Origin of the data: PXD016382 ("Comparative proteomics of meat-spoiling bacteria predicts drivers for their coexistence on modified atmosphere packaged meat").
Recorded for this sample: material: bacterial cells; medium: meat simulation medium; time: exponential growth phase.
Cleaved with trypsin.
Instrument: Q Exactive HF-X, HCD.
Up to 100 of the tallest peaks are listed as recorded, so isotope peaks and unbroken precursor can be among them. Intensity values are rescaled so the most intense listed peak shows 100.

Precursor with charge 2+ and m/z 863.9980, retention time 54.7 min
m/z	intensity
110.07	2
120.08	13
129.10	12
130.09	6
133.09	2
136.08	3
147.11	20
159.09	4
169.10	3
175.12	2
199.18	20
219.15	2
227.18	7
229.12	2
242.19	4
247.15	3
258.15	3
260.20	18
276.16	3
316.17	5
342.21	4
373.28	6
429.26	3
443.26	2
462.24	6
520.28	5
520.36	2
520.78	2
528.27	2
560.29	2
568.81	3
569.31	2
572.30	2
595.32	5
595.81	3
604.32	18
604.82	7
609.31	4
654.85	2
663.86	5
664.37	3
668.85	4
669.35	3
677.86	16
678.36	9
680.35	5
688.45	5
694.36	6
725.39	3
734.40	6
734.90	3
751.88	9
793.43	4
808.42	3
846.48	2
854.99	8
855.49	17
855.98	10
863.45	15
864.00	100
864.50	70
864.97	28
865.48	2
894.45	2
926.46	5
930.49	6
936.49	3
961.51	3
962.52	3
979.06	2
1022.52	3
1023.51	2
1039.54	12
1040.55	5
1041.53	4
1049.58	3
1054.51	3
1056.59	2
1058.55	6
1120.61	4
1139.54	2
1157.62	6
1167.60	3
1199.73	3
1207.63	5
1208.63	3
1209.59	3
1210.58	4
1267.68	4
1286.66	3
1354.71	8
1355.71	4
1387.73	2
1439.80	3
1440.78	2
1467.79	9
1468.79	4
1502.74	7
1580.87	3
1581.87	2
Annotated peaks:
| m/z | ion |
|---|---|
| 147.11 | y1 |
| 260.20 | y2 |
| 373.28 | y3 |
| 520.36 | y4 |
| 688.45 | y6 |
| 528.27 | b4 |
| 926.46 | b8 |
| 1039.54 | b9 |
| 520.28 | b9 2+ |
| 568.81 | b10 2+ |
| 1207.63 | b11 |
| 604.32 | b11 2+ |
| 1354.71 | b12 |
| 677.86 | b12 2+ |
| 1467.79 | b13 |
| 734.40 | b13 2+ |
| 1580.87 | b14 |
| 129.10 | y1-H2O |
| 130.09 | y1-NH3 |
| 242.19 | y2-H2O |
| 1022.52 | b9-NH3 |
| 560.29 | b10-NH3 2+ |
| 595.32 | b11-H2O 2+ |
| 595.81 | b11-NH3 2+ |
| 668.85 | b12-H2O 2+ |
| 725.39 | b13-H2O 2+ |
| 1439.80 | a13 |
| 854.99 | precursor-H2O 2+ |
| 855.49 | precursor-NH3 2+ |
| 864.00 | precursor 2+ |
| 169.10 | int. PA |
| 316.17 | int. PAF |
| 429.26 | int. LPAF |
| 120.08 | imm. F |
| 159.09 | imm. W |
| 520.78 | b9 2+ iso1 |
| 569.31 | b10 2+ iso1 |
| 604.82 | b11 2+ iso1 |
| 669.35 | b12-H2O 2+ iso1 |
| 678.36 | b12 2+ iso1 |
| 734.90 | b13 2+ iso1 |
| 855.98 | precursor-NH3 2+ iso1 |
| 864.50 | precursor 2+ iso1 |
| 1023.51 | b9-NH3 iso1 |
| 1040.55 | b9 iso1 |
| 1208.63 | b11 iso1 |
| 1355.71 | b12 iso1 |
| 1468.79 | b13 iso1 |
| 1581.87 | b14 iso1 |
Candidates, best first:
#1 QWGRPATELPAFIIK	0.99
Elemental formula: C82H127N21O20; Monoisotopic mass: 1725.9566 Da; Error: +14.4 ppm; Bond coverage: 8 of 14; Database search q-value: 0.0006; Neutral mass: 1725.981 Da
Probably mixed in: LIDTEVQHLAFWEK (2+), giving b2 227.18, y2 276.16, b3 342.21, b4 443.26, y3 462.24, b5 572.30, y4 609.31, y5 680.35, y6 793.43, y7 930.49, b8 936.49, b9 1049.58, y8 1058.55, b10 1120.61, y9 1157.62, b11 1267.68, y10 1286.66, y12 1502.74